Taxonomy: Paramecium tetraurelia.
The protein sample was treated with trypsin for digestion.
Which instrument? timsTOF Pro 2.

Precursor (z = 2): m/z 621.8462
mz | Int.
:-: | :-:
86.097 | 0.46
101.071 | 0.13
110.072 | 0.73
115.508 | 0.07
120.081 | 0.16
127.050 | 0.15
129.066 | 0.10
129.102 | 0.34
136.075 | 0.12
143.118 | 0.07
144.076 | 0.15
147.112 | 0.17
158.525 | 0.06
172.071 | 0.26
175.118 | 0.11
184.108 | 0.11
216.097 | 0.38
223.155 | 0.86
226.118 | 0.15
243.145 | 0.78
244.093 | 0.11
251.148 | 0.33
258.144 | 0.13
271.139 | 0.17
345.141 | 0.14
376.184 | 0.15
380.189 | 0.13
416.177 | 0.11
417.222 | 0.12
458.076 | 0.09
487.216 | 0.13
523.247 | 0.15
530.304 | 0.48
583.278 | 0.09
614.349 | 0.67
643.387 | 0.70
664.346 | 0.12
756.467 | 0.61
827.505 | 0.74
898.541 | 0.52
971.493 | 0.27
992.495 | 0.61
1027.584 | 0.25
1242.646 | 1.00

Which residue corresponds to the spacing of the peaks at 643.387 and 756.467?
Observed difference: 113.080. Matching residue: leucine or isoleucine (L/I). Residue mass: 113.084.

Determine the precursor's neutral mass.
First m/z − 1.00728, then × 2: 1241.678 Da.

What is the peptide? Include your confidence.
TNEAALIIQNR
Chance of being right: 0.99
Alternatives: -

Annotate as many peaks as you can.
- 86.097: L/I immonium
- 101.071: Q immonium
- 175.118: y1
- 216.097: b2
- 345.141: b3
- 416.177: b4
- 417.222: y3
- 487.216: b5
- 530.304: y4
- 583.278: b6-NH3
- 643.387: y5
- 756.467: y6
- 827.505: y7
- 898.541: y8
- 1027.584: y9

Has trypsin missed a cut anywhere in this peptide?
There are none.